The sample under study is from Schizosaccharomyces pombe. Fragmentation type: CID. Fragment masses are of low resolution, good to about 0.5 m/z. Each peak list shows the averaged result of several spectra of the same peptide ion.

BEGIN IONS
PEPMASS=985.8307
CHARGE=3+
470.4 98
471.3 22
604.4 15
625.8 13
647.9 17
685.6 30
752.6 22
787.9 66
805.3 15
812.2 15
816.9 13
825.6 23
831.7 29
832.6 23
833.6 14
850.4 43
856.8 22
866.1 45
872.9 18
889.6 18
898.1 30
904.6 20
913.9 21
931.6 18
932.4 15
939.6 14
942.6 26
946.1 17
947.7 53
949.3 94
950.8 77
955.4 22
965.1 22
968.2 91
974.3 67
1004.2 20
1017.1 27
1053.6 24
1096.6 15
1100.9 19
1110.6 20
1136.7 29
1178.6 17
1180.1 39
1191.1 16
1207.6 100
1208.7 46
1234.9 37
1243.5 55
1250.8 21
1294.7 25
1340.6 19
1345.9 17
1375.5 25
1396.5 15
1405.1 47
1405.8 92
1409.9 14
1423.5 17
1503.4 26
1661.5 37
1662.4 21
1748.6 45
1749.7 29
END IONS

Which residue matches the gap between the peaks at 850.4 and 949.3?
Between the peaks lies a gap of 98.9, matching valine (V), for which the residue mass is 99.1.

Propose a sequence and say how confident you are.
LYGQGAFLVDNPVEASSPYDFSQPILK
Match confidence: 99%

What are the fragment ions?
470.4: y4; 471.3: y4 isotope; 604.4: y10²⁺; 647.9: y11²⁺; 685.6: y6; 752.6: b14²⁺; 787.9: b15²⁺; 831.7: b16²⁺; 850.4: b8; 866.1: b17-H2O²⁺; 889.6: y16²⁺; 931.6: b9-H2O; 947.7: y8; 949.3: b9; 1004.2: y18²⁺; 1053.6: y19²⁺ or b20-H2O²⁺; 1110.6: y9; 1178.6: b11; 1207.6: y10; 1208.7: y10 isotope; 1243.5: b23²⁺; 1294.7: y11; 1340.6: y25²⁺; 1405.1: b26²⁺; 1748.6: b17; 1749.7: b17 isotope

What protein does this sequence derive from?
U1 snRNP-associated protein usp107 (usp107, Q8WZK0), residues 48 to 74.

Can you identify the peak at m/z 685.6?
The signal at m/z 685.6 is annotated y6: the last 6 residues (SQPILK), charge 1+.

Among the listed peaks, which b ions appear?
b8, b9, b11, b14, b15, b16, b17, b23 and b26.

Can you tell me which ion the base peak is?
Assignment for m/z 1207.6: y10, i.e. the last 10 residues (PYDFSQPILK), charge 1+.